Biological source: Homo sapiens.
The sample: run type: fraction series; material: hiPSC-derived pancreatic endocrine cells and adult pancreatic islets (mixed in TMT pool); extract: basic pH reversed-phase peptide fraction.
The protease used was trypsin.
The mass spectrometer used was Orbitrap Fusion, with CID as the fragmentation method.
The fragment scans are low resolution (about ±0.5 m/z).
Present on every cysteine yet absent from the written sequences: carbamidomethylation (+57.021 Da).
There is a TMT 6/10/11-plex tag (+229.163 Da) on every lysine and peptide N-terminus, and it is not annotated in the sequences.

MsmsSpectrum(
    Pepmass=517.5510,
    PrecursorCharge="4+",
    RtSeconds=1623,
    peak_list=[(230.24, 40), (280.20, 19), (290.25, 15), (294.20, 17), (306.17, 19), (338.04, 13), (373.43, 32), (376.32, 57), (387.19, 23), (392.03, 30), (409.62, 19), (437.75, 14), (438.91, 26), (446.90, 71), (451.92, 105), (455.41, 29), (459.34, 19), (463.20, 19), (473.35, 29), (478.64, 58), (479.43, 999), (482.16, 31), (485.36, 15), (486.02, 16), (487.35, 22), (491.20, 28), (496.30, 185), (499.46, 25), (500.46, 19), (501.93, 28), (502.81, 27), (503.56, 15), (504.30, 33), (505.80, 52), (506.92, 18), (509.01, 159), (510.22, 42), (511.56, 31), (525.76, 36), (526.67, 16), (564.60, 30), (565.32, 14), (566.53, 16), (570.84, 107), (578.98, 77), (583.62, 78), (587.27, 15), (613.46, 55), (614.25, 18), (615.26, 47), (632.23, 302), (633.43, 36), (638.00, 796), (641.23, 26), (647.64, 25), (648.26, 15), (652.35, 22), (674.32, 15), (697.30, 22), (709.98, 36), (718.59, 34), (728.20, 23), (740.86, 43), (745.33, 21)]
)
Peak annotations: y1 = 376.32, y2 = 504.30, y3 = 632.23, y10++ = 740.86, b4++ = 451.92, b5++ = 509.01, b8+++ = 479.43
Shortlist:
#1 KSVEDRFDQQK (99%)
Chemical formula: C82[13C]12H154N21[15N]3O27
Matched intensity: 39%
Bond coverage: 6 of 10
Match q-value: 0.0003
Taxon: Homo sapiens
Neutral mass: 2066.175 Da
Order not shown by the fragments: S2-E4, R6-D8